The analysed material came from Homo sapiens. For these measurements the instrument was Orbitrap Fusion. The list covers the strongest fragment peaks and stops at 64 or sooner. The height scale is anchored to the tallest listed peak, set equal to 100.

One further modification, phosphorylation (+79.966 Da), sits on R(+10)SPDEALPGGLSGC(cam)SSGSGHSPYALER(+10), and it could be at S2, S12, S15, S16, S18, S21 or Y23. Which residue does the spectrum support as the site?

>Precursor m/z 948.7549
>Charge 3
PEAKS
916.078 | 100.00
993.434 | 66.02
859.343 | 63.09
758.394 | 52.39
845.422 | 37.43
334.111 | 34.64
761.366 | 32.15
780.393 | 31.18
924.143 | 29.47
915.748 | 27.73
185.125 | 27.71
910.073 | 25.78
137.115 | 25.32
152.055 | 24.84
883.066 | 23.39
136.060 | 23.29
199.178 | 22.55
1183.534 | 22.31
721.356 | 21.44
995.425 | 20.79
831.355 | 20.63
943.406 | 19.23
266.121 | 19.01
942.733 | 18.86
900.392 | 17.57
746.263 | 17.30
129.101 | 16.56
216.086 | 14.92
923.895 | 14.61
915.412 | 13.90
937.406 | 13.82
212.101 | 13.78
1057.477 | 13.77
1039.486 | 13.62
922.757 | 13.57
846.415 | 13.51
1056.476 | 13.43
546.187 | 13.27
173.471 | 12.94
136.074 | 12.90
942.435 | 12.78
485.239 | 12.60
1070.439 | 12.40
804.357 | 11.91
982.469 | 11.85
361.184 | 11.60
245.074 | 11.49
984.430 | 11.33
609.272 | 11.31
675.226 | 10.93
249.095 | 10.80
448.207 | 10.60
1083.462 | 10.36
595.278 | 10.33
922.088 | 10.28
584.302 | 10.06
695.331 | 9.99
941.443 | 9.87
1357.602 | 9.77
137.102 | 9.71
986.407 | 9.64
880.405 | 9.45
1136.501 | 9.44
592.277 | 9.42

The assignment to S2 agrees with b2 at 334.111, b7 at 859.343 and y20²⁺ at 993.434, while the assignment to S12 does not. A fit to b2 at 334.111, b7 at 859.343 and y20²⁺ at 993.434 is obtained with S2 and not with S15. The modification must be on S2, not on S16, to fit b2 at 334.111, b7 at 859.343 and y20²⁺ at 993.434. The site turns out to be S2: R(+10)S(ph)PDEALPGGLSGC(cam)SSGSGHSPYALER(+10).

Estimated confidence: 99%
Fragment matches:
136.074,Imm-Y
185.125,y1
212.101,int(PGG)
216.086,b3²⁺
245.074,int(DE)
334.111,b2
448.207,b4-H3PO4
546.187,b4
592.277,b11²⁺
675.226,b5
695.331,b14-H3PO4²⁺
746.263,b6
758.394,y6
761.366,b7-H3PO4
831.355,b16²⁺
845.422,y7
846.415,y7 13C
859.343,b7
916.078,precursor-H3PO4³⁺
942.733,precursor-H2O³⁺
982.469,y8
984.430,y20-H2O²⁺
993.434,y20²⁺
995.425,b9-H2O
1039.486,y9
1070.439,b10
1083.462,b22-H2O²⁺
1183.534,b11
1357.602,y13